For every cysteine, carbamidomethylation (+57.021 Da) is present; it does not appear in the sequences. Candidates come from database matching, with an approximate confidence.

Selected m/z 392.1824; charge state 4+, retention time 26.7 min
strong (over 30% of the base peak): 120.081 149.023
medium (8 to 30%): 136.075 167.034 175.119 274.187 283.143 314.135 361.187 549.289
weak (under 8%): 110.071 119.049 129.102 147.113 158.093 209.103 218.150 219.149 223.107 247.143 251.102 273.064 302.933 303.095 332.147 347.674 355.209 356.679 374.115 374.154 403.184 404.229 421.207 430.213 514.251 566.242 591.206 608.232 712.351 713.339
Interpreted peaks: 147.113 = y1 +K; 218.150 = y2 +A; 355.209 = y3 +H; 549.289 = y5 +GH; 712.351 = y6 +Y; 356.679 = y6^2; 430.213 = y7^2 +F; 251.102 = b2 +YS; 608.232 = b5 +ENN; 129.102 = y1-H2O; 591.206 = b5-NH3; 223.107 = a2; 332.147 = GHH internal; 361.187 = NVF internal; 403.184 = GHHA internal; 110.071 = imm. H; 120.081 = imm. F; 136.075 = imm. Y
Peptide: YSENNVFYGHHAK
Confidence: confident, 99%
Mods: none; Elemental formula: C71H96N20O21; Calculated mass: 1564.7059 Da; Error: -3.4 ppm; Cleavages seen: 8 of 12; Organism: Homo sapiens; Neutral mass: 1564.700 Da

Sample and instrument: Source species: Homo sapiens. Acquired with HCD fragmentation.